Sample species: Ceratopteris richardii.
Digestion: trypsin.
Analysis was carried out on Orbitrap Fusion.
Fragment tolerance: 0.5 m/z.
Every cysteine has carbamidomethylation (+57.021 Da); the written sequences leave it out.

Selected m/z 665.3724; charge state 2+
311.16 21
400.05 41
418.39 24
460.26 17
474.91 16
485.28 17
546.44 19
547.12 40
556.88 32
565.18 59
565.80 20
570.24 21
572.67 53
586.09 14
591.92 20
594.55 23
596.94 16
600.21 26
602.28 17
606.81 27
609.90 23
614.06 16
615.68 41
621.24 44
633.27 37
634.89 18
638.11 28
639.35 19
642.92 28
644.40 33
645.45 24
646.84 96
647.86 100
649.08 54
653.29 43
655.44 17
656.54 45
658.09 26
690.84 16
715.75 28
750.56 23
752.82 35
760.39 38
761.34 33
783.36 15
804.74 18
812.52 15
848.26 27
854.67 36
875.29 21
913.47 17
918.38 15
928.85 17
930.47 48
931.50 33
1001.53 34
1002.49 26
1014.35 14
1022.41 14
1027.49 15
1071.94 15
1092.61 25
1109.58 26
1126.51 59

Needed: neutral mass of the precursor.
1328.730 Da, i.e. (m/z − 1.00728) × 2.

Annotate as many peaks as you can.
m/z 760.39: y7
m/z 930.47: y9
m/z 1001.53: y10
m/z 565.18: y11++
m/z 400.05: b4
m/z 570.24: b6
m/z 1126.51: b11
m/z 913.47: y9-NH3
m/z 311.16: b3-H2O
m/z 1109.58: b11-NH3
m/z 656.54: precursor-H2O++
m/z 931.50: y9 iso1
m/z 1002.49: y10 iso1

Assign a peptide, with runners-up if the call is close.
VTQAGLDVQTIGK
ID confidence: very high
Other candidates: none found

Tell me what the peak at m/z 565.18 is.
That's y11++ at m/z 565.18, in other words the last 11 residues (QAGLDVQTIGK), charge 2+.

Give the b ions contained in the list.
b4, b6 and b11.

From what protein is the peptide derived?
AIG1-type G domain-containing protein (KP509_01G052900, A0A8T2VGX8), residues 1212 to 1224.

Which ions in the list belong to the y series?
y7, y9, y10 and y11.